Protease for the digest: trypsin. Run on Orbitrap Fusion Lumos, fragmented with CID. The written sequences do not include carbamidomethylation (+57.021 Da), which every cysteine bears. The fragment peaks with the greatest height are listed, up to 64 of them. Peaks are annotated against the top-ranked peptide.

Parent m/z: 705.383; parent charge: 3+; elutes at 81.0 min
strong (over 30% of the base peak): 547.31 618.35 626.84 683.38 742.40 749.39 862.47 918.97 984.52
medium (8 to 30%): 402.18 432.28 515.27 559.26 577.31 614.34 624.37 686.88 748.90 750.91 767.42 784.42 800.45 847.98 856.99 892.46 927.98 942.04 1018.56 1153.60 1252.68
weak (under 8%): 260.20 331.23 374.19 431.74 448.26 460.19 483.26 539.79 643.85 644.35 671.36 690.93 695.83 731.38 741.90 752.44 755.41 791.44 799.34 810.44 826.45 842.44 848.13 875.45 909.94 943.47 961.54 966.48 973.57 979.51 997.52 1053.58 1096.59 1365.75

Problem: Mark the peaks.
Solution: y2 +LK 260.20; y3 +A 331.23; y4 +T 432.28; y5 +D 547.31; y6 +A 618.35; y7 +M 749.39; y8 +L 862.47; y8++ 431.74; y9 +V 961.54; y10 +G 1018.56; y14++ 686.88; y16++ +GA 750.91; y17++ +V 800.45; y18++ +I 856.99; y20++ +GI 942.04; b4 402.18; b5 +I 515.27; b6 +V 614.34; b7 +G 671.36; b8 +A 742.40; b11 +PAS 997.52; b12 +V 1096.59; b13 +G 1153.60; b14 +V 1252.68; b15 +L 1365.75; y7-H2O 731.38; y16-H2O++ 741.90; y17-H2O++ 791.44; y18-H2O++ 847.98; b11-H2O 979.51; a4 374.19

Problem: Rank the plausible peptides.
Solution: ACGIIVGAPASVGVLMADTALK, probability 99%

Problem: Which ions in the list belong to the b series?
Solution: b4, b5, b6, b7, b8, b11, b12, b13, b14 and b15.

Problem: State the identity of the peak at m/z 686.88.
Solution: The identity of the m/z 686.88 peak is y14++: the last 14 residues (PASVGVLMADTALK), charge 2+.

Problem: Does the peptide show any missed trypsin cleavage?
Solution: None.

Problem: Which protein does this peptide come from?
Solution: Bacterial microcompartment shell protein PduB (pduB, P37449, Salmonella typhimurium), residues 186 to 207 (shared; other genes: 2).